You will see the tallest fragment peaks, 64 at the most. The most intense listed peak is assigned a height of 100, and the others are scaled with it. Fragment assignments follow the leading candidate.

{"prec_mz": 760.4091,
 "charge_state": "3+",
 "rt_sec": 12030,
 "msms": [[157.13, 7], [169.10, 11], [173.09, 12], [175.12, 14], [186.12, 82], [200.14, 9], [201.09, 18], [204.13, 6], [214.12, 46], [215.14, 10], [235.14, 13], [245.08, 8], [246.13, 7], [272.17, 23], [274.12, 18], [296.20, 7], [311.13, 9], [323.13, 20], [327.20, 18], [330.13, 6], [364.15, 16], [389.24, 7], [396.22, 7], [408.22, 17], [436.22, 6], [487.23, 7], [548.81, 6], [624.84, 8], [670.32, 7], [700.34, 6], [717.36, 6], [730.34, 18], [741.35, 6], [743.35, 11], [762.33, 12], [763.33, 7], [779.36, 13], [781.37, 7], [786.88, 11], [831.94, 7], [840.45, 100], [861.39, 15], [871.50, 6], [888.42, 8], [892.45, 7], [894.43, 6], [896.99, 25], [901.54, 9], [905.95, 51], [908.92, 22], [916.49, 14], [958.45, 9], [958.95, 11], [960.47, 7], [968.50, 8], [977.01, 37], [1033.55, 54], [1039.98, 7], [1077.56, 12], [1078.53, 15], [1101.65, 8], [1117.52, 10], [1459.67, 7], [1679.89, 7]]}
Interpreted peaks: y3 +LEK = 389.24, y8 = 901.54, y10 +SI = 1101.65, y16 = 1679.89, y16^2+ = 840.45, y17^2+ +L = 896.99, y18^2+ +C(+57.02) = 977.01, y19^2+ +L = 1033.55, b2 +NV = 214.12, b3 +L = 327.20, b4 +C(+57.02) = 487.23, y16-NH3^2+ = 831.94, y18-NH3^2+ = 968.50, a2 = 186.12, internal-TI = 215.14, internal-LC(+57.02)-CO = 246.13, internal-LC(+57.02) = 274.12
Proposed peptides:
1. NVLC(+57.02)LPGTDHASIAVQTILEK, probability 90%
Modifications: carbamidomethylation on C4; Formula: C99H167N27O32S; Calculated mass: 2278.1991 Da; Precursor mass error: +2.8 ppm; Matched intensity: 46%; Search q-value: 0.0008
Probable second peptide in the scan: EEAIWLFGSTDPR (2+), giving y1 = 175.12, y2 = 272.17, b3 = 330.13, y7 = 779.36, y8 = 892.45, y9 = 1078.53

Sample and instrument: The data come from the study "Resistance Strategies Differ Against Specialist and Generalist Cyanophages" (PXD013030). The sample: organism: Synechococcus; treatment: cyanophage infection. The proteins were cleaved with trypsin. Fragmentation was carried out by HCD, with Q Exactive as the instrument.